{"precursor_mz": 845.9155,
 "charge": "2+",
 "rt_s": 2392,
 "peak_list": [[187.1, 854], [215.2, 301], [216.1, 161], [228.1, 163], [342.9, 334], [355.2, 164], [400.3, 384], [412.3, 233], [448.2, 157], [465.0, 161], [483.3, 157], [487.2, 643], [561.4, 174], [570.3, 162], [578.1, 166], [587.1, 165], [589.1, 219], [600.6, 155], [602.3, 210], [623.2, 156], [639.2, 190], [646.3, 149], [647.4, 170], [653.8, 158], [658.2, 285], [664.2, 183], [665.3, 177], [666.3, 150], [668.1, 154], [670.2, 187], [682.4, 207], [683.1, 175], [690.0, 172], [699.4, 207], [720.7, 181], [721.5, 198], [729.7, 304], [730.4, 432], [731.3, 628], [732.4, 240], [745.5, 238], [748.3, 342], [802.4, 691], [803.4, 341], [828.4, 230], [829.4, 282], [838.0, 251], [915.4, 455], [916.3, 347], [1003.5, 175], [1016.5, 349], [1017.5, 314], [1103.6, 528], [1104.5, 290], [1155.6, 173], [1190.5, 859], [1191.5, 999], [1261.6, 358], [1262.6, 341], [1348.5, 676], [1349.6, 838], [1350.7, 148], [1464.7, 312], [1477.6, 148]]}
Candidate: TLQSASSTLAEDSPQR, near certain, 99%
PTMs: none | Elemental formula: C68H115N21O29 | Monoisotopic mass: 1689.8170 Da | Bonds covered: 12 of 15 | Neutral mass: 1689.816 Da
Identified fragments: a2 = 187.1; b2 = 215.2; b3 = 342.9; y3 = 400.3; b4-H2O = 412.3; b5-H2O = 483.3; y4 = 487.2; b6-H2O = 570.3; y5 = 602.3; a7 = 647.4; b7-NH3 = 658.2; y6 = 731.3; y6 M+1 = 732.4; y7 = 802.4; y7 M+1 = 803.4; y8 = 915.4; y9 = 1016.5; y10 = 1103.6; y10 M+1 = 1104.5; y11 = 1190.5; y12 = 1261.6; y12 M+1 = 1262.6; y13 = 1348.5

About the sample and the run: The sample was digested using trypsin. Instrument and fragmentation method: Orbitrap Fusion, HCD. Fragments were measured at unit resolution, so match them within 0.5 m/z.